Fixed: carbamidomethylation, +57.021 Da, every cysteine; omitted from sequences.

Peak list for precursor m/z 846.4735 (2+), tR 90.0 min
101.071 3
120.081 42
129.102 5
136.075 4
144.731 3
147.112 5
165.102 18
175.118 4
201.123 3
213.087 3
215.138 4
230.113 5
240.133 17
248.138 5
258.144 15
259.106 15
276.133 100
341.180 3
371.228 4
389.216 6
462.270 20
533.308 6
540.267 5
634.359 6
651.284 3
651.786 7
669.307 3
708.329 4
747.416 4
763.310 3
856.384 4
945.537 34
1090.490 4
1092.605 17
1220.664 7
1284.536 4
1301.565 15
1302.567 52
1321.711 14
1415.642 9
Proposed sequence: GSIITQFPTITAPFAK
Assignment confidence: 99%
Modified residues: none | Precursor error: +1.8 ppm | Source protein: Uncharacterized protein (AXG93_673s1520, A0A176WKU8) | Residues: 358-373 | Organism: Marchantia polymorpha | Measured neutral mass: 1690.932 Da
Ion assignments: 147.11 is y1+, 462.27 is y4+, 533.31 is y5+, 634.36 is y6+, 945.54 is y9+, 1092.61 is y10+, 1220.66 is y11+, 1321.71 is y12+, 258.14 is b3+, 371.23 is b4+, 129.10 is y1-H2O+, 201.12 is y2-NH3+, 240.13 is b3-H2O+, 101.07 is imm. Q, 120.08 is imm. F
Another precursor seems to contribute: FQIPDSFWEYTEK (2+), giving 276.13 is b2+, 389.22 is b3+, 540.27 is y4+, 669.31 is y5+, 1301.57 is y10+

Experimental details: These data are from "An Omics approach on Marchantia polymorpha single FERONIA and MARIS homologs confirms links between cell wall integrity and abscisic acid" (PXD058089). Organism(s): Marchantia polymorpha. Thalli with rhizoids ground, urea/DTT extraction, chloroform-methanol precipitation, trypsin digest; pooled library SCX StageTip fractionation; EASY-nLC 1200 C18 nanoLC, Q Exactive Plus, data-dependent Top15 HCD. Protein digestion was performed with trypsin. Note that the data were acquired on Q Exactive Plus with HCD fragmentation.